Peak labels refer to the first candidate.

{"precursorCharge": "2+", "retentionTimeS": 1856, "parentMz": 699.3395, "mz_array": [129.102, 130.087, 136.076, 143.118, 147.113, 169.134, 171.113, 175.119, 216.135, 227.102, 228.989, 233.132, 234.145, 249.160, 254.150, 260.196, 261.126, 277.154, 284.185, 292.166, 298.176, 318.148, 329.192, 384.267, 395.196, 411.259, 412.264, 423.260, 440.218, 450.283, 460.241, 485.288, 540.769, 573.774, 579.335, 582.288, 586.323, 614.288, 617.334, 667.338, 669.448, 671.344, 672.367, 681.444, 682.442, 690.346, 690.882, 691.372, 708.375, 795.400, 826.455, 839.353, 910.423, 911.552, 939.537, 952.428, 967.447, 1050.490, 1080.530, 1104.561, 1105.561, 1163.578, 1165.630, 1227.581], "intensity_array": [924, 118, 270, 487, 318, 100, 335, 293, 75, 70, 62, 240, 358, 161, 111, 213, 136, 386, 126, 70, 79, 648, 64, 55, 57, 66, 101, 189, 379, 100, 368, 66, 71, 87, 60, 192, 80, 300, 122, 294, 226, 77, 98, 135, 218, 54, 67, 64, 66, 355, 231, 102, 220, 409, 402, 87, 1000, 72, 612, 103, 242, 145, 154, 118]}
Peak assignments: 147.113 -> y1+ +K, 450.283 -> y3+ +FR, 708.375 -> y5+ +EE, 795.400 -> y6+ +S, 910.423 -> y7+ +D, 967.447 -> y8+ +G, 1080.530 -> y9+ +L, 540.769 -> y9++, 614.288 -> y10++ +M[Oxidation], 171.113 -> b2+ +GI, 318.148 -> b3+ +M[Oxidation], 129.102 -> y1-H2O+, 130.087 -> y1-NH3+, 582.288 -> y10-CH4SO++, 254.150 -> b3-CH4SO+, 143.118 -> a2+, 667.338 -> parent-CH4SO++
Sequence: GIM[Oxidation]LGDSEEFRK
Probability correct: 0.99
Other candidates: none close
Molecular formula: C59H96N16O21S; Calculated mass: 1396.6657 Da; Precursor error: -0.9 ppm; Bond coverage: 8 of 11; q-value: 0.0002

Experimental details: The sample: organism: Metallosphaera javensis and Candidatus Micrarchaeota ARM-1; material: whole cells; treatment: co-culture with symbiont ARM-1. The digest was prepared with trypsin. Fragment spectra were generated by HCD and measured on Orbitrap Exploris 480.